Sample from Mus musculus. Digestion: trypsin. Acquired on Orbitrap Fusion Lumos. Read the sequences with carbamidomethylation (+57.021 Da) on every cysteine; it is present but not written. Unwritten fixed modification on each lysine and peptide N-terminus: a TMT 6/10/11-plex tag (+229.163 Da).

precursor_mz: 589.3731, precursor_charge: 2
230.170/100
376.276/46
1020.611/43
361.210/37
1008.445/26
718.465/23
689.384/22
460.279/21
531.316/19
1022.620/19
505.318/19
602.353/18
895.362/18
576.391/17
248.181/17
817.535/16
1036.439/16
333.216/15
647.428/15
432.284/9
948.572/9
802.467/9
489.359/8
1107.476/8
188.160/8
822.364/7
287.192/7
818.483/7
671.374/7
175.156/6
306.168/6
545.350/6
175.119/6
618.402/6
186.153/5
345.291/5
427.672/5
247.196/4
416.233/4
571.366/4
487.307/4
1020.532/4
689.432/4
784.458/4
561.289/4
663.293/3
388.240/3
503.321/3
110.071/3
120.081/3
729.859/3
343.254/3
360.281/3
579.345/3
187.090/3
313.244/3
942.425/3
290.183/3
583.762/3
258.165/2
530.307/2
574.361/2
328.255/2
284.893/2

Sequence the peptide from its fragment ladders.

The neutral mass is 1176.732 Da for the 2+ precursor at m/z 589.3731.

In the y series, reading runs from the C-terminus and begins at water plus a proton (19.018):
y1 376.276: +357.258 = K(+229.16)
y2 489.359: +113.083 = L/I
y3 576.391: +87.032 = S
y4 647.428: +71.037 = A
y5 718.465: +71.037 = A
y6 817.535: +99.070 = V
Intact peptide (MH+) less the final y ion: 360.20 = M with the terminal +229.16

The b ladder begins at 1.007 (a proton) and is read from the N-terminus:
b1 361.210: +360.203 = M with the terminal +229.16
b2 460.279: +99.069 = V
b3 531.316: +71.037 = A
b4 602.353: +71.037 = A
b5 689.384: +87.031 = S
b6 802.467: +113.083 = L/I
Subtracting water and the last b ion from MH+: 357.26 = K(+229.16)

Peptide matched to the spectrum: MVAASIK, computed mass 1176.731 Da. These steps cannot tell L from I.

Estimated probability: 99%
Annotated peaks:
376.28	y_1
489.36	y_2
576.39	y_3
647.43	y_4
718.47	y_5
817.54	y_6
361.21	b_1
460.28	b_2
531.32	b_3
602.35	b_4
689.38	b_5
802.47	b_6
671.37	b_5-H2O
784.46	b_6-H2O
333.22	a_1
432.28	a_2
503.32	a_3
574.36	a_4
230.17	whole tag